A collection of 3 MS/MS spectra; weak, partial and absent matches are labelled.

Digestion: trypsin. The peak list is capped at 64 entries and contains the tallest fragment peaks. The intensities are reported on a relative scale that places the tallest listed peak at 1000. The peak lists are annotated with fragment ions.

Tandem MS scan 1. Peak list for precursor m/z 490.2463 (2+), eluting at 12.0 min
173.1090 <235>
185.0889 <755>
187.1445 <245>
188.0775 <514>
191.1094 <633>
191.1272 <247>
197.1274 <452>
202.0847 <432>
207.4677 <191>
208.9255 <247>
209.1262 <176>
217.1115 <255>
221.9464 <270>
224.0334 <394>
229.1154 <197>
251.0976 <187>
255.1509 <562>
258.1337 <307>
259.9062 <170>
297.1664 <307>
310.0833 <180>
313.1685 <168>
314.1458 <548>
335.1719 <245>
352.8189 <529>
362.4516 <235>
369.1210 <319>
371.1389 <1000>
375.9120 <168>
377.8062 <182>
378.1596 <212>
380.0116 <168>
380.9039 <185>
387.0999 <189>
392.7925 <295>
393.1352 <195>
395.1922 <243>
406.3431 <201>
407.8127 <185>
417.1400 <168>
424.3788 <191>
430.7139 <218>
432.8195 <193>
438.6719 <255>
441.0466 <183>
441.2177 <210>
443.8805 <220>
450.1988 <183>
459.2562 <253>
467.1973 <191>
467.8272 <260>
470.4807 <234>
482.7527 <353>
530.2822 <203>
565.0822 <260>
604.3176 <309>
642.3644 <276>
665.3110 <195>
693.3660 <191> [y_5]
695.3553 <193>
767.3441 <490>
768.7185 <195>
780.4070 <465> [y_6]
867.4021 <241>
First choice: AQSFRDQK [90%]

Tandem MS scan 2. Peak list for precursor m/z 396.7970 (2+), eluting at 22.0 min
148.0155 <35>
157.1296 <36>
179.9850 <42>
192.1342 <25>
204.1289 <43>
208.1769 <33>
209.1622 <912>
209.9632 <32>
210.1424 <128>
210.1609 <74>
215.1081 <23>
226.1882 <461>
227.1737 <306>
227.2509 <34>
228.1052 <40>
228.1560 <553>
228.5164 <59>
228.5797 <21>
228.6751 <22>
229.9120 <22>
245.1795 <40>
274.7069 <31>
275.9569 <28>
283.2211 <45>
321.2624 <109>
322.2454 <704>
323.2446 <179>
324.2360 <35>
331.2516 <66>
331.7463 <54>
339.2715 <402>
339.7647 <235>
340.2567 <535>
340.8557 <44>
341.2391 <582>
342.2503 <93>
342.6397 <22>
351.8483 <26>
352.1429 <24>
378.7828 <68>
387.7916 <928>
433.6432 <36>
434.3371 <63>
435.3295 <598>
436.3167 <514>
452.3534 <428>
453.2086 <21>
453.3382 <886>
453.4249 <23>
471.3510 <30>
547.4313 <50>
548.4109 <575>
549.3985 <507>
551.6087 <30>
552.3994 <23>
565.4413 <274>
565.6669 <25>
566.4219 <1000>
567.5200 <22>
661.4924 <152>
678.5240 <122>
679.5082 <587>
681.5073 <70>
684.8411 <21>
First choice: unidentified

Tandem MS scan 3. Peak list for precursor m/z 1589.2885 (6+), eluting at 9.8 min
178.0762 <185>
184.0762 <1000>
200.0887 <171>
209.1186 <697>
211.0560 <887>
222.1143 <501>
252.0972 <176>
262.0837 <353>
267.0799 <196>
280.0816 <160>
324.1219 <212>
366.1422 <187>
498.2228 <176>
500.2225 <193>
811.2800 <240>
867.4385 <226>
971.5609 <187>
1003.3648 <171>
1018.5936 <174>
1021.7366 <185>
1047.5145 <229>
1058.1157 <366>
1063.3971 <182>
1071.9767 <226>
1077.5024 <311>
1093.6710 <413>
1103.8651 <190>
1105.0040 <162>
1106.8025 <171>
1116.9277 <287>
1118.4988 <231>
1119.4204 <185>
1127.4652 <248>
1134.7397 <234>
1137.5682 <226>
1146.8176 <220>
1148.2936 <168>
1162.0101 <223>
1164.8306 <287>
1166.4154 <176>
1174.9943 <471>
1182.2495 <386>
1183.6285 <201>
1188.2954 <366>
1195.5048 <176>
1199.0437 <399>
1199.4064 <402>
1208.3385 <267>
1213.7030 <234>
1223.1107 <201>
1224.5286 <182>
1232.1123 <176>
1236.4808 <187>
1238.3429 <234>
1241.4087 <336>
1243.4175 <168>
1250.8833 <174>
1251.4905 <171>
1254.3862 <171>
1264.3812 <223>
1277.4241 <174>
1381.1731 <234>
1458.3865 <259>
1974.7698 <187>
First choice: not identified